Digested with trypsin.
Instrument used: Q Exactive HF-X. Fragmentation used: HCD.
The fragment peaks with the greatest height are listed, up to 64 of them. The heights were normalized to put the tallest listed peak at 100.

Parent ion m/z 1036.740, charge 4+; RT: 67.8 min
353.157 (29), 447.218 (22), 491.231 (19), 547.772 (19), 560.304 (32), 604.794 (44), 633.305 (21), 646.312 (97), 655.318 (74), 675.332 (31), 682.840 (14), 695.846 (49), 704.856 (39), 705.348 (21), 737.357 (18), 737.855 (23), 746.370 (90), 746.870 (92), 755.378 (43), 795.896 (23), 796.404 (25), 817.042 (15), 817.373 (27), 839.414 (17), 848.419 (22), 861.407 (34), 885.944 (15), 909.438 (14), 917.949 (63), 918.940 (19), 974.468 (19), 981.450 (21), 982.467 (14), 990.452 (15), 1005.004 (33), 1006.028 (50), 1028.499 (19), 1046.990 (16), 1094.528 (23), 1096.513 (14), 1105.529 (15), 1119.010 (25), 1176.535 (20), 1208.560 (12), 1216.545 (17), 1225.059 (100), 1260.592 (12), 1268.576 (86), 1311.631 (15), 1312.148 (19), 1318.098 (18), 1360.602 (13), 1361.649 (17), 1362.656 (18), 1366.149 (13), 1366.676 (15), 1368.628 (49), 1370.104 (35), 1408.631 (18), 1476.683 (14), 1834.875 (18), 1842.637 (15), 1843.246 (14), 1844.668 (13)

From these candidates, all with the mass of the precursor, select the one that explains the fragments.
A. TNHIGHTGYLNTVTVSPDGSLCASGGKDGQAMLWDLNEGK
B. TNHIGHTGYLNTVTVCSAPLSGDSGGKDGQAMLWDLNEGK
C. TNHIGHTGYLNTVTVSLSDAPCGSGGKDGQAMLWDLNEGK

Select A (TNHIGHTGYLNTVTVSPDGSLCASGGKDGQAMLWDLNEGK). Matched fragment ions of the b and y series: 26 for A, 20 for B and 23 for C.

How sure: almost certain, 99%
Peak assignments:
mz,ion
353.157,b3+
447.218,y4+
491.231,b9++
547.772,b10++
560.304,y5+
604.794,b11++
646.312,b12-H2O++
655.318,b12++
675.332,y6+
695.846,b13-H2O++
704.856,b13++
746.370,b14-H2O++
746.870,b14-NH3++
755.378,b14++
795.896,b15-H2O++
796.404,b15-NH3++
817.042,y24+++
817.373,y24+++ isotope
839.414,b16-H2O++
848.419,b16++
861.407,y7+
974.468,b19-NH3++
981.450,b9+
990.452,y19++
1046.990,y20++
1094.528,b10+
1105.529,y9+
1119.010,y22++
1176.535,y23++
1216.545,y24-NH3++
1225.059,y24++
1268.576,y25++
1318.098,y26++
1361.649,y12+
1362.656,y12+ isotope
1368.628,y27++
1476.683,y13+